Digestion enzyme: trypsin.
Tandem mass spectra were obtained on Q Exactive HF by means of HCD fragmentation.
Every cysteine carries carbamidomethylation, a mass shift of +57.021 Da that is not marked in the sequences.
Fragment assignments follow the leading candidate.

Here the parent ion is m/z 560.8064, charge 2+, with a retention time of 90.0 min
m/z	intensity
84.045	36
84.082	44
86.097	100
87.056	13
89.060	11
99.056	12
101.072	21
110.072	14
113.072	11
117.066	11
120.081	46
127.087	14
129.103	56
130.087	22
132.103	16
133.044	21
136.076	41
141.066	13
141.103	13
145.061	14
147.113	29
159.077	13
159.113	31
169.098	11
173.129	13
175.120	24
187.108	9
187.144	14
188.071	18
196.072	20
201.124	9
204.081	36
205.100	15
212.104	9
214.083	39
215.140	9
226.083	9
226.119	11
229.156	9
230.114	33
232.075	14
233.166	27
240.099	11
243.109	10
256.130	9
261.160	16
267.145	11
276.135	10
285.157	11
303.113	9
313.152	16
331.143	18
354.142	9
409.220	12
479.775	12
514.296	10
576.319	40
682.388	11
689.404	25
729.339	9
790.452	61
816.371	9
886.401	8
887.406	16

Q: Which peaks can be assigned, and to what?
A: {"y(1)+ +K": 147.11, "y(5)+": 576.32, "y(6)+ +L": 689.40, "y(7)+ +T": 790.45, "b(2)+ +GS": 145.06, "y(1)-H2O+": 129.10, "y(1)-NH3+": 130.09, "y(2)-NH3+": 229.16, "y(9)-H2O++": 479.78, "b(3)-H2O+": 214.08, "b(4)-H2O+": 313.15, "a(2)+": 117.07, "internal LGC": 331.14, "imm K-NH3": 84.08, "imm L/I": 86.10, "imm C(cam)": 133.04}

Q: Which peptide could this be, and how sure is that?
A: GSSVTLGCLVK [0.99]